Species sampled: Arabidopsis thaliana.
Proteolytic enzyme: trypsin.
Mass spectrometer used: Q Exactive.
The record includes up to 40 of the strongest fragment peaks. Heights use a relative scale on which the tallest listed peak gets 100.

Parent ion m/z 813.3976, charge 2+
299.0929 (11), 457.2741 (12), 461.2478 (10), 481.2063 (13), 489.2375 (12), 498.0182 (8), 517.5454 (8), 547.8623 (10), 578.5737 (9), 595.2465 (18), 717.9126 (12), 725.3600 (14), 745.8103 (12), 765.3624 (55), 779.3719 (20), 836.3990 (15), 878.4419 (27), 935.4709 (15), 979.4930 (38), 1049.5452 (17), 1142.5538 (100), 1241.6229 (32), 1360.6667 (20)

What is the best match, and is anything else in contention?
* GTPEVYTIAVNSC[Carbamidomethyl]SK, 99%

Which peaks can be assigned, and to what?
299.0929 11 n/a
457.2741 12 n/a
461.2478 10 n/a
481.2063 13 y(4)
489.2375 12 PEVY internal
498.0182 8 n/a
517.5454 8 n/a
547.8623 10 n/a
578.5737 9 n/a
595.2465 18 y(5)
717.9126 12 n/a
725.3600 14 y(13)-18^2
745.8103 12 n/a
765.3624 55 y(7)
779.3719 20 n/a
836.3990 15 n/a
878.4419 27 y(8)
935.4709 15 n/a
979.4930 38 y(9)
1049.5452 17 n/a
1142.5538 100 y(10)
1241.6229 32 y(11)
1360.6667 20 n/a

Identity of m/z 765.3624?
Assignment for m/z 765.3624: y(7), i.e. the last 7 residues (AVNSCSK), charge 1+.

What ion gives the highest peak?
Ion: y(10). m/z: 1142.5538. Corresponds to the last 10 residues (YTIAVNSCSK), charge 1+.

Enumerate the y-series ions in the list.
y4, y5, y7, y8, y9, y10 and y11.